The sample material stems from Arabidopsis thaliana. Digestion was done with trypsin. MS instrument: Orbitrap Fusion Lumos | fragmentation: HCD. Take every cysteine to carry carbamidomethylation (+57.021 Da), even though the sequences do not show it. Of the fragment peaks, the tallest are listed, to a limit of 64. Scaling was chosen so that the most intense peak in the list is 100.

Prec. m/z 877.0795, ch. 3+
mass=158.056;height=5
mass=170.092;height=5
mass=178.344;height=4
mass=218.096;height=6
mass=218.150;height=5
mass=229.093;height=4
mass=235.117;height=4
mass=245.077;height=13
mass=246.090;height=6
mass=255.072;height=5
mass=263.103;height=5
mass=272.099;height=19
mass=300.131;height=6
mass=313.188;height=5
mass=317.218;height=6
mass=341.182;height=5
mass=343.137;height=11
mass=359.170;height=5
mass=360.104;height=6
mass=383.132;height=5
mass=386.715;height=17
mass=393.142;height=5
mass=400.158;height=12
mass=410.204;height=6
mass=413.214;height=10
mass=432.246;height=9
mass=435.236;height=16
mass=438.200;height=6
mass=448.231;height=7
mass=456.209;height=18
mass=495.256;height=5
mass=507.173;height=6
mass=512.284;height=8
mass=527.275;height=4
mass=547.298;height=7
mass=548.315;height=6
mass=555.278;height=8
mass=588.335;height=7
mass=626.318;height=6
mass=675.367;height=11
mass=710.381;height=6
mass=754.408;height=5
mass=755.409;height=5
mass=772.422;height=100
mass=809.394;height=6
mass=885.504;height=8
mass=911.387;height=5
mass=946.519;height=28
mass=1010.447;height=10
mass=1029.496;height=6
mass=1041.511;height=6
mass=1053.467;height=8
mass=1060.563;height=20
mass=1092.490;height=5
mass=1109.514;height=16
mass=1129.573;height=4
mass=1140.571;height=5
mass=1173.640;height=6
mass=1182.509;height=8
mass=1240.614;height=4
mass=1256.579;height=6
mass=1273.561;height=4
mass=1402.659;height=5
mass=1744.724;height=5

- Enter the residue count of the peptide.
  24 residues.

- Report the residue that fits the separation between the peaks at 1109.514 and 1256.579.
  That is a gap of 147.065, so it matches phenylalanine (F) (residue mass 147.068).

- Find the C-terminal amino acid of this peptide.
  K, that is, lysine.

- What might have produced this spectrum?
  [+43.0058]-NNAGYPHNVVFDEDEIPSGVDVAK
Chance of being right: 90%
Alternative assignments: n/a

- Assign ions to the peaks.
  218.150 -> y2; 317.218 -> y3; 432.246 -> y4; 588.335 -> y6; 675.367 -> y7; 772.422 -> y8; 386.715 -> y8++; 885.504 -> y9; 1129.573 -> y11; 158.056 -> b1; 272.099 -> b2; 343.137 -> b3; 400.158 -> b4; 1010.447 -> b9; 1109.514 -> b10; 1256.579 -> b11; 1744.724 -> b15; 754.408 -> y8-H2O; 1240.614 -> y12-H2O; 255.072 -> b2-NH3; 383.132 -> b4-NH3; 1092.490 -> b10-NH3; 235.117 -> internal PH; 245.077 -> internal DE; 263.103 -> internal FD; 313.188 -> internal NVV; 341.182 -> internal PSGV; 360.104 -> internal DED; 448.231 -> internal PHNV; 456.209 -> internal PSGVD; 507.173 -> internal FDED; 547.298 -> internal PHNVV; 555.278 -> internal PSGVDV

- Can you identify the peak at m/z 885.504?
  The peak at m/z 885.504 is y9: the last 9 residues (IPSGVDVAK), charge 1+.